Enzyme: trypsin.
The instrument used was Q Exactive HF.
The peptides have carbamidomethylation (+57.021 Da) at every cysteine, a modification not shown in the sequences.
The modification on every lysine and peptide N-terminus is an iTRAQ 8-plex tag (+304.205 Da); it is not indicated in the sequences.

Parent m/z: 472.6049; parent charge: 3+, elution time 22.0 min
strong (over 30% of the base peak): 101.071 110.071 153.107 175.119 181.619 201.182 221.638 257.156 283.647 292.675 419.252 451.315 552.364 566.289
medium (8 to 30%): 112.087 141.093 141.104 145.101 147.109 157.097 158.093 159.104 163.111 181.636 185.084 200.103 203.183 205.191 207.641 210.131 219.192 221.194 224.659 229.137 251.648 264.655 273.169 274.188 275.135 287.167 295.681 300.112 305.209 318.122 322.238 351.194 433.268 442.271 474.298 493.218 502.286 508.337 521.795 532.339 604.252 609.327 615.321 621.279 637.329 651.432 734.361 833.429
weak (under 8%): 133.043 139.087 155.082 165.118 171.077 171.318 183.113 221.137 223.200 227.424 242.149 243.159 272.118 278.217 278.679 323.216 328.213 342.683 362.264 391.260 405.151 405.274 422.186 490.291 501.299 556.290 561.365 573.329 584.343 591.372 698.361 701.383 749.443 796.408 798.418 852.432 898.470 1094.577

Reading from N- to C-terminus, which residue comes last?
Lysine, written K.

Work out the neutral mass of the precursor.
By the relation M = (m/z − 1.00728) × 3, M is 1414.793 Da.

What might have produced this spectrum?
NM(ox)AQVTK
Estimated confidence: 99%

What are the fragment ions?
419.252 is b1 | 566.289 is b2 | 552.364 is y2 | 451.315 is y1 | 101.071 is Q immonium | 305.209 is intact tag | 637.329 is b3 | 651.432 is y3 | 609.327 is a3 | 573.329 is b3-64 | 391.260 is a1 | 701.383 is b4-64
Another precursor seems to contribute: HAAVIQASCR/3 at m/z 472.93, with 175.119 is y1 | 493.218 is y4 | 584.343 is b3 | 621.279 is y5 | 734.361 is y6 | 833.429 is y7